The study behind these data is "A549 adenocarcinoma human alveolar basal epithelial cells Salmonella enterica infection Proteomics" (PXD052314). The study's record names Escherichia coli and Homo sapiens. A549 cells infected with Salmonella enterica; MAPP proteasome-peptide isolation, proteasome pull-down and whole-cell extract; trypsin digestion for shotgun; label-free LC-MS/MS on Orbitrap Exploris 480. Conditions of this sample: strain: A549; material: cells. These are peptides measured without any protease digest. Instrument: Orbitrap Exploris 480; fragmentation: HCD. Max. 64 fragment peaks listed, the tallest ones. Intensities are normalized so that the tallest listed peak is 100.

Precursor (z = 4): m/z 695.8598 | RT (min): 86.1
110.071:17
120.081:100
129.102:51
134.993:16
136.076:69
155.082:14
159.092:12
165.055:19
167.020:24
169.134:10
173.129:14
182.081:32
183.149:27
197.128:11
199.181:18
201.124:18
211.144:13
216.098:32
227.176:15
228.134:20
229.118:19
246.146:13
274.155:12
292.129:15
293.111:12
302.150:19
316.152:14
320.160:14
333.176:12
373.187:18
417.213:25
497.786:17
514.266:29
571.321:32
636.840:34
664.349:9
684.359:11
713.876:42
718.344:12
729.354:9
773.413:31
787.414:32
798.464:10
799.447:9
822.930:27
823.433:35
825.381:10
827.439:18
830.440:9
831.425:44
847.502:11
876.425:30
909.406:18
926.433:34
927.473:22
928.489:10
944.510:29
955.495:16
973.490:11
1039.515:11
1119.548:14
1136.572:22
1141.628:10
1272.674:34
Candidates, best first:
1. VPFPRLHFFMPGFAPLTSRGSQQY (prob. 99%)
Modified residues: none
Calculated mass: 2779.4057 Da
Mass error: +1.6 ppm
Intensity explained: 57%
Bond coverage: 12 of 23
Fragment matches: imm. H at 110.071, imm. F at 120.081, imm. Y at 136.076, PG internal at 155.082, a2+ at 169.134, y1+ at 182.081, PL-CO internal at 183.149, b2+ at 197.128, PL internal at 211.144, SQ internal at 216.098, y2-H2O+ at 292.129, y2-NH3+ at 293.111, PGF internal at 302.150, PGFA internal at 373.187, b8++ at 497.786, b9++ at 571.321, b10++ at 636.840, b12++ at 713.876, b13++ at 787.414, b14++ at 822.930, b14++ isotope at 823.433, y7+ at 825.381, b7+ at 847.502, y8-NH3+ at 909.406, y8+ at 926.433, precursor+++ at 927.473, y9+ at 1039.515, y10-NH3+ at 1119.548, y10+ at 1136.572, b9+ at 1141.628, b10+ at 1272.674